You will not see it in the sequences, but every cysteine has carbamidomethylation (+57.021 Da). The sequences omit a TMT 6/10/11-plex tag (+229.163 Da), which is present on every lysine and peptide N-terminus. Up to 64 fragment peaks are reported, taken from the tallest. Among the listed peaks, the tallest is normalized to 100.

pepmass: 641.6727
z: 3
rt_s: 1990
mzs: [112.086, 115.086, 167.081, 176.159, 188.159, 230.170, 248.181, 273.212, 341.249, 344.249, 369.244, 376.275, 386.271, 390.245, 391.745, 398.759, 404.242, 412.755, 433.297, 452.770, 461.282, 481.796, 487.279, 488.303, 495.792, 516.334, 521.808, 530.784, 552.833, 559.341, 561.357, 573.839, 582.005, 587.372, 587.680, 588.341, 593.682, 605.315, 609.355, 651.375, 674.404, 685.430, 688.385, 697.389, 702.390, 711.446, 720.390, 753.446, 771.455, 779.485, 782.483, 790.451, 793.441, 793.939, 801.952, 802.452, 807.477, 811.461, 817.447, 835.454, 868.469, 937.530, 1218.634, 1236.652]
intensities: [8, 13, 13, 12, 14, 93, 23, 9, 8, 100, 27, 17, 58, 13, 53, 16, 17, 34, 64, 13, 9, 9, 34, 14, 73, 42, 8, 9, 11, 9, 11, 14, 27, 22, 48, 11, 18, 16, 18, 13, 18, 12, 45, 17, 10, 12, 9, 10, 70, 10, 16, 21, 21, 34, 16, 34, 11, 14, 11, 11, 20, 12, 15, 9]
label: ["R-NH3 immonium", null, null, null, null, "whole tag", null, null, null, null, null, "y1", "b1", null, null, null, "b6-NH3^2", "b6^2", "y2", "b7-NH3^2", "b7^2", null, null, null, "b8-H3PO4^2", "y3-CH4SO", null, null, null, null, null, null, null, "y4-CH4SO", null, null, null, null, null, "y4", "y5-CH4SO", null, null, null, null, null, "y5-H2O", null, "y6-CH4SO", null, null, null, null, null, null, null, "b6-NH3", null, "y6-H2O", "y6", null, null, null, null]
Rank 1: RPAGGRPS[+79.9663]PSAM[+15.9949]GK
Estimated confidence: 99%
Calculated monoisotopic mass: 1921.9963 Da
Share of listed intensity explained: 40%
Backbone bonds with an ion: 7 of 13
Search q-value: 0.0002
Protein: La-related protein 4B (LARP4B, Q92615)
Protein positions: 711-724
Measured neutral mass: 1921.996 Da
Residues whose order the peaks leave open: P2-R6, P9-S10, A11-M12

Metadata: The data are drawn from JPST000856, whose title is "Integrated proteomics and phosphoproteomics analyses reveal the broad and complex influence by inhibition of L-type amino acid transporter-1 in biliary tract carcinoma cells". The sample analysed here came from Homo sapiens. Sample details: strain: KKU-100; material: biliary tract cancer cells; extract: IMAC phosphopeptide enrichment. Digestion of the proteins employed trypsin. Spectrometer: Q Exactive.